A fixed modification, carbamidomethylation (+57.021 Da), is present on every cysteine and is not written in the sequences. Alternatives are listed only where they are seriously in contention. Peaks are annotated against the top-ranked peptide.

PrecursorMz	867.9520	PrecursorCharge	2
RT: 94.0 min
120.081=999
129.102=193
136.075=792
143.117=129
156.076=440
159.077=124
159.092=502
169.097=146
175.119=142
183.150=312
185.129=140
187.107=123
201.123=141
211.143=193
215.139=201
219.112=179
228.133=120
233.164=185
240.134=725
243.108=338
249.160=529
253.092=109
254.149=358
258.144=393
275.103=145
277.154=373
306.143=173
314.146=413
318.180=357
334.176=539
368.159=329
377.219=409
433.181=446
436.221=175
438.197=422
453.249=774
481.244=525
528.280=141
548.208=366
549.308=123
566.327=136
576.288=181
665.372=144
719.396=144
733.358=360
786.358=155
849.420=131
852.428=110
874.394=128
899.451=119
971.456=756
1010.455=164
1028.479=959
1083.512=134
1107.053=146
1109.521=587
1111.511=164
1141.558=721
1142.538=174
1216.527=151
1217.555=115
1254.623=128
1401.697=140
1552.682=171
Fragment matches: 120.081 Imm-F | 136.075 Imm-Y | 228.133 int GGL | 249.160 a2 | 277.154 b2 | 318.180 int GFI | 334.176 b3 | 368.159 int YGF | 433.181 y3 | 453.249 a4 | 481.244 b4 | 548.208 y4 | 874.394 y8 | 971.456 y9 | 1010.455 y10-18 | 1028.479 y10 | 1141.558 y11 | 1401.697 y13
Leading candidate: LYGFILGPGGLVDHNY
P(correct): 0.99
Other possibilities: nothing close
Precursor mass error: +6.8 ppm
Intensity explained: 47%
Backbone bonds with an ion: 9 of 15
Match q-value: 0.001
Precursor neutral mass: 1733.889 Da
Specificity: one end was not made by the enzyme

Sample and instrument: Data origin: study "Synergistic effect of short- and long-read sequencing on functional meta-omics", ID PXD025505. Conditions of this sample: organism: human gut metagenome; material: feces; clinical group: healthy; extract: protein fraction from sequential DNA/RNA/protein extraction, in-gel tryptic digest. Protease: trypsin. MS used: Q Exactive HF.